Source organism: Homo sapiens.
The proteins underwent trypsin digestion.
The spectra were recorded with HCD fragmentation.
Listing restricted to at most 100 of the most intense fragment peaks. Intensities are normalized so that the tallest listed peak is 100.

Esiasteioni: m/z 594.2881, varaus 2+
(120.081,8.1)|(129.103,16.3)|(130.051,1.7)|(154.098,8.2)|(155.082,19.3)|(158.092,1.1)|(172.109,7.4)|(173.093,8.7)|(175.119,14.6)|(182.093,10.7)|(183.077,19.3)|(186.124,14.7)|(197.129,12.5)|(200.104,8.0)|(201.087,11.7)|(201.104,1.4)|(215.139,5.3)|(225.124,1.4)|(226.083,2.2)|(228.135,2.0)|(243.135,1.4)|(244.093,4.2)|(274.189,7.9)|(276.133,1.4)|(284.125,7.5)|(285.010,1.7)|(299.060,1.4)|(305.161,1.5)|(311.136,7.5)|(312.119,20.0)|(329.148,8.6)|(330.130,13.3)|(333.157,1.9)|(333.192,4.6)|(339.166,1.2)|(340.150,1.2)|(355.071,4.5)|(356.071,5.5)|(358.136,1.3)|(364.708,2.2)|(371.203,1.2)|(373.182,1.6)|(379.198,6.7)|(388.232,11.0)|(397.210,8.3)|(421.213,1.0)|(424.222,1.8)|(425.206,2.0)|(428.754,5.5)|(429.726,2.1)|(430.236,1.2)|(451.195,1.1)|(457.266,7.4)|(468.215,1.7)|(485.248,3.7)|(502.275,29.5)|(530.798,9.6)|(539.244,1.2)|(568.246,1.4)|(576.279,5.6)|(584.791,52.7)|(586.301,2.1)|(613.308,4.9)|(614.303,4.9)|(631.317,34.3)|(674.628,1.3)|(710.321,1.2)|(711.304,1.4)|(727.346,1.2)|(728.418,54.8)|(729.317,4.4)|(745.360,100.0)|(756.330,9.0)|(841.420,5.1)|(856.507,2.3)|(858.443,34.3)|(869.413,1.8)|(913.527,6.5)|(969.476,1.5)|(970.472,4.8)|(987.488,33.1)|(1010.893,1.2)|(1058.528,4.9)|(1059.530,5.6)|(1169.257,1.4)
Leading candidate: Q(+0.98)AEINENNVR
Reliability: 0.75
Could also be: QAEINENNVR via the M+1 peak, 0.25
From protein: MAP3K12-binding inhibitory protein 1 (MBIP, Q9NS73)
Location: 171-180
Peaks accounted for for the first candidate: 158.092 y1-NH3, 173.093 a2, 175.119 y1, 183.077 b2-H2O, 201.087 b2, 215.139 EI-CO internal, 225.124 EI-H2O internal, 226.083 NE-H2O internal, 228.135 IN internal, 243.135 EI internal, 244.093 NE internal, 274.189 y2, 312.119 b3-H2O, 330.130 b3, 358.136 NEN internal, 371.203 y3-NH3, 373.182 y6^2+, 388.232 y3, 421.213 y7-NH3^2+, 425.206 b4-H2O, 429.726 y7^2+, 485.248 y4-NH3, 502.275 y4, 539.244 b5-H2O, 613.308 y5-H2O, 631.317 y5, 727.346 y6-H2O, 745.360 y6, 841.420 y7-NH3, 858.443 y7, 969.476 y8-H2O, 987.488 y8, 1058.528 y9, 1059.530 y9 13C